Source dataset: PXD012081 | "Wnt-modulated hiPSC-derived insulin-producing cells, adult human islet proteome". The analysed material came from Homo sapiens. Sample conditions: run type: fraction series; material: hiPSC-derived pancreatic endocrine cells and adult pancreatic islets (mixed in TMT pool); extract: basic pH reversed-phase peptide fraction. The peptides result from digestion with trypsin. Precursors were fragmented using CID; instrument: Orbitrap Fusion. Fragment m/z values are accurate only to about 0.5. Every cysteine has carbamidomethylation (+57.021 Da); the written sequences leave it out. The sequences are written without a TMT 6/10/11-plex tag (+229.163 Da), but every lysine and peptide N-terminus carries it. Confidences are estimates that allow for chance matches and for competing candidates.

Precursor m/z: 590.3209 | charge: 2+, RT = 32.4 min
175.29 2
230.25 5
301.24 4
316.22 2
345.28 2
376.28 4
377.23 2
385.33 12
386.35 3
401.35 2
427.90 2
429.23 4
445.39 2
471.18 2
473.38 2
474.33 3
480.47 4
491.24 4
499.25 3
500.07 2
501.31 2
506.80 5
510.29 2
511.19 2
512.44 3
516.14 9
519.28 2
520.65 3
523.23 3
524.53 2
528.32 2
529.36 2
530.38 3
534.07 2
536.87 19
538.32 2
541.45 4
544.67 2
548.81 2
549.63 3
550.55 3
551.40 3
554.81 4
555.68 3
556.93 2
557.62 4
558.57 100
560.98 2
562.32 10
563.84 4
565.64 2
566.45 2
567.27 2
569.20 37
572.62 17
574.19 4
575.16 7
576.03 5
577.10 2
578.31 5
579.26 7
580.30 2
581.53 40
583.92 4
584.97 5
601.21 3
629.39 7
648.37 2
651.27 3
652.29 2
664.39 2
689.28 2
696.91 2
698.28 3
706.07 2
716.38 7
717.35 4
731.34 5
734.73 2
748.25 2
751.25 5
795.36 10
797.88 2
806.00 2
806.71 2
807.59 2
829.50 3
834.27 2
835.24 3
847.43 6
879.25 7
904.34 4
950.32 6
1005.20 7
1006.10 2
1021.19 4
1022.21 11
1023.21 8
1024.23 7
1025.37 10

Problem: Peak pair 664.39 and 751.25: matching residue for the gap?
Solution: The interval measures 86.86 and matches serine (S), residue mass 87.03.

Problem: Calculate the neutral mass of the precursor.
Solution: 1178.627 Da, calculated as (m/z − 1.00728) × 2.

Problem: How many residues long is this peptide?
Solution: Its length is 9 residues.

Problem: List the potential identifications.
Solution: AQSLSMGTR, probability 0.99

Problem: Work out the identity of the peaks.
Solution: 664.39 is y6+, 751.25 is y7+, 301.24 is b1+, 429.23 is b2+, 516.14 is b3+, 629.39 is b4+, 716.38 is b5+, 847.43 is b6+, 904.34 is b7+, 499.25 is b3-NH3+, 698.28 is b5-H2O+, 581.53 is precursor-H2O++, 717.35 is b5+ iso1

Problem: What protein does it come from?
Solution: Alpha-aminoadipic semialdehyde synthase, mitochondrial (AASS, Q9UDR5), residues 472 to 480.

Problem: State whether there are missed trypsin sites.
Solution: None present.

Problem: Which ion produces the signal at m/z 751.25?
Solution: The ion at m/z 751.25 is y7+, corresponding to the last 7 residues (SLSMGTR), charge 1+.

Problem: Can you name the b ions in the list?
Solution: b1, b2, b3, b4, b5, b6 and b7.